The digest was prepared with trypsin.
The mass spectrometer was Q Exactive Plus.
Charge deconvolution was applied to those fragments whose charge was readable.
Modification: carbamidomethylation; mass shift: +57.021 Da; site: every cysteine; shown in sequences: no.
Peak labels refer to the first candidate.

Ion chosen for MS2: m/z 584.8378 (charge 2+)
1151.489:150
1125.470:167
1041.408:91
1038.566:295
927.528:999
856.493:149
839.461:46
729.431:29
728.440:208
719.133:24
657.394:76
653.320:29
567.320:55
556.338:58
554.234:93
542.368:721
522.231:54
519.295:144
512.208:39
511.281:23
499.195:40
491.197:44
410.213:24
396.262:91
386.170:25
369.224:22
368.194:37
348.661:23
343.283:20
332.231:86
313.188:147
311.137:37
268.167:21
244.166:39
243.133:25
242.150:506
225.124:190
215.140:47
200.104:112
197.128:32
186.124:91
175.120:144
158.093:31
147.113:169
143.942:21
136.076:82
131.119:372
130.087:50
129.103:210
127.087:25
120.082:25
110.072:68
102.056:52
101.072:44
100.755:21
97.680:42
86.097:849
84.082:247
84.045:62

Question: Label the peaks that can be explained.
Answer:
ion	m/z
y9	927.528
immonium L/I	86.097
y5	542.368
b2	242.150
y10-NH3	1038.566
immonium K-NH3	84.082
y1-H2O	129.103
b2-NH3	225.124
y1	147.113
y8	856.493
b3	313.188
y10-H2O++	519.295
internal QA	200.104
internal PLGK	396.262
internal GK	186.124
y3	332.231
y6	657.394
immonium Q-NH3	84.045
y1-NH3	130.087
y8-NH3	839.461
immonium Q	101.072
internal AQAD	386.170
internal PLG	268.167

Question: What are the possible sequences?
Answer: LQAQADPLGKK
Probability correct: 99%

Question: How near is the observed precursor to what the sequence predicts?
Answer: The m/z should be 584.8379 in theory, so the error is -0.1 ppm.

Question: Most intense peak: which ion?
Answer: The m/z 927.528 peak is y9, meaning the last 9 residues (AQADPLGKK), charge 1+.

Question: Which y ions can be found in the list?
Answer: y1, y3, y5, y6, y8 and y9.